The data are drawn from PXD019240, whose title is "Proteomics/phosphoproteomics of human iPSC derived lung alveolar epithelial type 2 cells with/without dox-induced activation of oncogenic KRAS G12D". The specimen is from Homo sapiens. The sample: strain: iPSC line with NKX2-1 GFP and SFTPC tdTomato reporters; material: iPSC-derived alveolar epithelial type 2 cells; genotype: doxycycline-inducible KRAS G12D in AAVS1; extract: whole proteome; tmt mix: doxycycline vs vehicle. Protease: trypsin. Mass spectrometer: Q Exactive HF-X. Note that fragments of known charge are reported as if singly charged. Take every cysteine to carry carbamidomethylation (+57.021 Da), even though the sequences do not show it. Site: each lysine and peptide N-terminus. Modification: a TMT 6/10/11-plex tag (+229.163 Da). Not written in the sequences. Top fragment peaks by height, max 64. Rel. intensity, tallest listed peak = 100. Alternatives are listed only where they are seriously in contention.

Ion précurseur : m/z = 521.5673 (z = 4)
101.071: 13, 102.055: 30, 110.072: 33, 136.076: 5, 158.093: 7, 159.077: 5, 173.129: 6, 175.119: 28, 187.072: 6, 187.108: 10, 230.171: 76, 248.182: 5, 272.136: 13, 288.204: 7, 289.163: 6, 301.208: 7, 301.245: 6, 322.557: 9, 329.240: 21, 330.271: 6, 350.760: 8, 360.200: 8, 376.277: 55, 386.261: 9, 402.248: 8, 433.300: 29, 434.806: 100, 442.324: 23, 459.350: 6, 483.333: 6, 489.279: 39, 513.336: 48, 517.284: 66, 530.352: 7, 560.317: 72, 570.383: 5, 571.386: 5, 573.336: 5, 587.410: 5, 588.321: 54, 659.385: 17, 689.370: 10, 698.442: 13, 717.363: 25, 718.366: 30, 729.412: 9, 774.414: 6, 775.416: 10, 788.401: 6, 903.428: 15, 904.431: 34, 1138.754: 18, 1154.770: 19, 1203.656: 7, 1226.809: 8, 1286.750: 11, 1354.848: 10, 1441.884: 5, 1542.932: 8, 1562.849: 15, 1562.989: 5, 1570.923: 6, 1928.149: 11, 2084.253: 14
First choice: VLQQVKAESEHK (0.99)
Chemical formula: C84[13C]12H162N21[15N]3O26; Precursor error: -0.2 ppm; Share of listed intensity explained: 33%; Backbone bonds with an ion: 10 of 11; Observed mass: 2082.240 Da; Order taken from the database: A7-E8
Annotation: y1 = 376.28, y2 = 513.34, y4 = 729.41, y7 = 1286.75, b1 = 329.24, b2 = 442.32, b3 = 570.38, b4 = 698.44, b6 = 1154.77, b8 = 1354.85, b9 = 1441.88, b10 = 1570.92, a1 = 301.25, a10 = 1542.93, imm Q = 101.07, imm E = 102.06, imm H = 110.07, intact tag = 230.17